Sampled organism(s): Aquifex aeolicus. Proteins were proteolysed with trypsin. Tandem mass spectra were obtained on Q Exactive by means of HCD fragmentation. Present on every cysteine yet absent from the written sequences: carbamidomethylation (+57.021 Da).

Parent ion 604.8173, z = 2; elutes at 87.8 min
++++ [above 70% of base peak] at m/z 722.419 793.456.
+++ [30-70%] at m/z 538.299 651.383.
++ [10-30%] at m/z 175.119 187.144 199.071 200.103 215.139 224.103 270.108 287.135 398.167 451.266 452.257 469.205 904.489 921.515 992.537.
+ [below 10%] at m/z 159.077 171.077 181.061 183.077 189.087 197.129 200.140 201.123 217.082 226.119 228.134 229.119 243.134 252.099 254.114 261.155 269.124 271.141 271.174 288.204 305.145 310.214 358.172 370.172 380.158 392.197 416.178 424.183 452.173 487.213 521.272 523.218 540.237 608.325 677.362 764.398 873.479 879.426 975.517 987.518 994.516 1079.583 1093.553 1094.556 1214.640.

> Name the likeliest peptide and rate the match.
ESAQAALSYIR
Confidence: 99%

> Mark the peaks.
SA internal at 159.077; y1 at 175.119; a2 at 189.087; b2-H2O at 199.071; AQ internal at 200.103; LS internal at 201.123; b2 at 217.082; SAQ-H2O internal at 269.124; b3-H2O at 270.108; AQA internal at 271.141; y2-NH3 at 271.174; SAQ internal at 287.135; y2 at 288.204; SAQA internal at 358.172; b4-H2O at 398.167; b4 at 416.178; y3 at 451.266; y8-H2O++ at 452.257; b5-H2O at 469.205; b5 at 487.213; y4-NH3 at 521.272; y4 at 538.299; b6-H2O at 540.237; y5 at 651.383; y6 at 722.419; y7 at 793.456; y8-NH3 at 904.489; y8 at 921.515; y9-NH3 at 975.517; y10 at 1079.583

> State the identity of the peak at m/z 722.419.
m/z 722.419 is assigned as y6, that is, the last 6 residues (ALSYIR), charge 1+.